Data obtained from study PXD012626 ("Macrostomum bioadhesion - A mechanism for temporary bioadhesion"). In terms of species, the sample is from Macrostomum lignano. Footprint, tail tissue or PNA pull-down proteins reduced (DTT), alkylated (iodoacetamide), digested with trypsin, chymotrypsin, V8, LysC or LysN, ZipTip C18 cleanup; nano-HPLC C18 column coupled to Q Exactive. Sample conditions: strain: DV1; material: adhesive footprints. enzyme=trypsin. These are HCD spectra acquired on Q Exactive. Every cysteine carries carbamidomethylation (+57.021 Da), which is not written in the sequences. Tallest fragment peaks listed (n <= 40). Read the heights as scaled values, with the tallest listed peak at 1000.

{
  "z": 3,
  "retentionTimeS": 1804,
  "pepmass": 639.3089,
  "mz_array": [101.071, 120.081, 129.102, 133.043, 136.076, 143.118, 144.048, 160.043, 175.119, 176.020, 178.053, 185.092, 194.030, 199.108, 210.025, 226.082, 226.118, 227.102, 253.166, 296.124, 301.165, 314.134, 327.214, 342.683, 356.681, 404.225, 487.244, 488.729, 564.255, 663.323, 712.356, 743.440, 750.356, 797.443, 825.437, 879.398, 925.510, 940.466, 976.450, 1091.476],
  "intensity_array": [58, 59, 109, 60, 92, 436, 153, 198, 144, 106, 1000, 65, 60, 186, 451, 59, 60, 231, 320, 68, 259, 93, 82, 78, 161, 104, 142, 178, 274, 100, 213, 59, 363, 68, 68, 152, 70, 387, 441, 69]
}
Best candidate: GLRCPQLDPESVCSAAR
Match probability: 0.99
Lower-ranked matches: none close
Calculated mass: 1914.9040 Da; Matched intensity: 57%; Backbone bonds with an ion: 11 of 16; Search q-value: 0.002; Cleavage: one end was not made by the enzyme
Fragment annotation: 101.071 = immonium Q, 133.043 = immonium C(cam), 143.118 = a2, 175.119 = y1, 199.108 = int(PE-CO), 226.118 = int(PQ), 227.102 = int(PE), 296.124 = int(PES-H2O), 314.134 = int(PES), 327.214 = b3, 356.681 = b6++, 404.225 = y4, 487.244 = b4, 488.729 = y9++, 564.255 = y5, 663.323 = y6, 712.356 = b6, 750.356 = y7, 797.443 = a7, 825.437 = b7, 879.398 = y8, 940.466 = b8, 976.450 = y9, 1091.476 = y10